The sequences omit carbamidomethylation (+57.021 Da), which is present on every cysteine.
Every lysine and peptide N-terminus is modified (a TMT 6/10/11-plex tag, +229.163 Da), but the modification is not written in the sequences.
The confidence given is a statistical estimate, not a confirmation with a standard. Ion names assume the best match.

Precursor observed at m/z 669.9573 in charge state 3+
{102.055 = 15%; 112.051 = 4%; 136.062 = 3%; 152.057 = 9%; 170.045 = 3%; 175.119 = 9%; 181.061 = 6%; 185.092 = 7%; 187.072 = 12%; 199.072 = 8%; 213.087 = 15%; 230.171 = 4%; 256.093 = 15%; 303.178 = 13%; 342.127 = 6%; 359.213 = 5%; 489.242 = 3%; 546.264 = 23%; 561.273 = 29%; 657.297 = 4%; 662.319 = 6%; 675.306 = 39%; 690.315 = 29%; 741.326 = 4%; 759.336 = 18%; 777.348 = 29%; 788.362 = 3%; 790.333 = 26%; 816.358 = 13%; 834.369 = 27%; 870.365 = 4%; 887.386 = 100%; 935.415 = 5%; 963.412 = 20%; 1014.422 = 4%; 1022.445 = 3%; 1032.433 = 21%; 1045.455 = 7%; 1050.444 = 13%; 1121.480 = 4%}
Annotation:
175.12: y1 +R
303.18: y3 +GA
489.24: y5 +GE
546.26: y6 +G
675.31: y7 +E
790.33: y8 +D
887.39: y9 +P
1045.46: y11 +SA
359.21: b1 +E
561.27: b3 +SD
690.32: b4 +E
777.35: b5 +S
834.37: b6 +G
963.41: b7 +E
1050.44: b8 +S
1121.48: b9 +A
657.30: y7-H2O
870.37: y9-NH3
759.34: b5-H2O
816.36: b6-H2O
1032.43: b8-H2O
662.32: a4
935.42: a7
1022.45: a8
185.09: int PD-CO
187.07: int GE
213.09: int PD
342.13: int PDE
102.06: immonium E
230.17: whole tag
Likeliest peptide: ESDESGESAPDEGGEGAR - 99%
Elemental formula: C75[13C]4H123N22[15N]O38
Monoisotopic mass: 2006.8504 Da
Mass error: -0.2 ppm
Explained intensity: 90%
Protein: Autophagy-related protein 9A (ATG9A, Q7Z3C6)
Organism: Homo sapiens
Measured neutral mass: 2006.850 Da

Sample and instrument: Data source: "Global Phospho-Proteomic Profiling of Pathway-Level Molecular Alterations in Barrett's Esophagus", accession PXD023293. Taxonomy: Homo sapiens. The sample: material: esophageal biopsy; multiplexed: Barrett's esophagus, paired adjacent normal and non-Barrett's control biopsies. Digestion protease: trypsin. Data were collected on Q Exactive HF-X. Multiply charged fragments may be listed at their singly charged m/z, since the data were charge-deconvoluted.